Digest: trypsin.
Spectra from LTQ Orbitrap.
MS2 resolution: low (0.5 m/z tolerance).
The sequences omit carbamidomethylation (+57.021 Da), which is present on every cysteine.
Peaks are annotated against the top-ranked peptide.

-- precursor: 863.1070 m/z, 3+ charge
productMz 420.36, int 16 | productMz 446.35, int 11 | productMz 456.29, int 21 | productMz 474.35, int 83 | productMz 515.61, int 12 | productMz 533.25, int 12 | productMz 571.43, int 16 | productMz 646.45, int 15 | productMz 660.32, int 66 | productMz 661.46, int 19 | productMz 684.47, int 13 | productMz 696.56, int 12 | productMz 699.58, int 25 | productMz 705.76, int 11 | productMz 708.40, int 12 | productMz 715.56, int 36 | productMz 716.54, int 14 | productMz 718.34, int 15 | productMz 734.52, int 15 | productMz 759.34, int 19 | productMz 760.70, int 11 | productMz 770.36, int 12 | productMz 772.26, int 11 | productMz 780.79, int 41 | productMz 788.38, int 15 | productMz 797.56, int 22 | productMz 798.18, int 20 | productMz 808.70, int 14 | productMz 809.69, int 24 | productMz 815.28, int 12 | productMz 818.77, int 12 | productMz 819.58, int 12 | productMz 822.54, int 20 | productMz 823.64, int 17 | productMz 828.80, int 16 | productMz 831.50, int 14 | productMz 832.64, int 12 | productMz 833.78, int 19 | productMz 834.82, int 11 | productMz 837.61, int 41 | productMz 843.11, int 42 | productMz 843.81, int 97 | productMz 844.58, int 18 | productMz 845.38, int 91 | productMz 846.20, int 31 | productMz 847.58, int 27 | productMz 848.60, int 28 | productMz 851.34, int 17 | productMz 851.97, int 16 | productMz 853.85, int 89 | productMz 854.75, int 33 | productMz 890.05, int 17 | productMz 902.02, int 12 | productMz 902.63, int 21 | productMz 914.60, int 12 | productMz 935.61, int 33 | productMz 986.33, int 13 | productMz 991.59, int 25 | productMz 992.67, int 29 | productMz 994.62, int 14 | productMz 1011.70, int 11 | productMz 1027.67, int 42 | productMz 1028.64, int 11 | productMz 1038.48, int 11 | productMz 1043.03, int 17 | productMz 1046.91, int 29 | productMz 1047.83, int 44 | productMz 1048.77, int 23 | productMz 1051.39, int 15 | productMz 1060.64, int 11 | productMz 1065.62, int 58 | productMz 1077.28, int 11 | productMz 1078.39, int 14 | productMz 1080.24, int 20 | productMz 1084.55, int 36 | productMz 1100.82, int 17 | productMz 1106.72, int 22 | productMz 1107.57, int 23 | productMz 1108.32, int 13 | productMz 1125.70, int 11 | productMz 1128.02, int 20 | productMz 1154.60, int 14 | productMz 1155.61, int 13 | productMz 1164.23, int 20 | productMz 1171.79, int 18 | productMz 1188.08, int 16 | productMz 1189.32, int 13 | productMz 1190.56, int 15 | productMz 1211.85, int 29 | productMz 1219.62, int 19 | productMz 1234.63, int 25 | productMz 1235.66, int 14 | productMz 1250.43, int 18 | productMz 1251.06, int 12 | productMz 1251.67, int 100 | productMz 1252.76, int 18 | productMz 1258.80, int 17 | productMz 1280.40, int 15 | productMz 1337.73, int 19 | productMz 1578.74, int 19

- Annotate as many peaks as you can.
  420.36 = y4, 533.25 = y5 +L, 696.56 = y6 +Y, 994.62 = y9 +NAL, 1154.60 = y10 +C, 699.58 = y12++ +EN, 780.79 = y13++ +Y, 837.61 = y14++ +L, 935.61 = y16++ +PV, 992.67 = y17++ +N, 1043.03 = y18++ +T, 1107.57 = y19++ +E, 1164.23 = y20++ +L, 718.34 = b6, 914.60 = b8 +PV, 1027.67 = b9 +L, 1190.56 = b10 +Y, 660.32 = b11++ +E, 890.05 = b15++, 1084.55 = b18++ +LYL, 1128.02 = b19++ +S, 1171.79 = b20++ +S, 845.38 = b14-H2O++, 797.56 = b13++ or b7-H2O, 1028.64 = b9 M+1

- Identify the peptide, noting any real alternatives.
  IFLETNPVLYENCNALYLSSVK - high, 99%

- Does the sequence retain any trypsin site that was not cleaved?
  Zero missed sites.

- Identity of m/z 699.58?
  m/z 699.58 is due to y12++, that is, the last 12 residues (ENCNALYLSSVK), charge 2+.

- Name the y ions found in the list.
  y4, y5, y6, y9, y10, y12, y13, y14, y16, y17, y18, y19 and y20.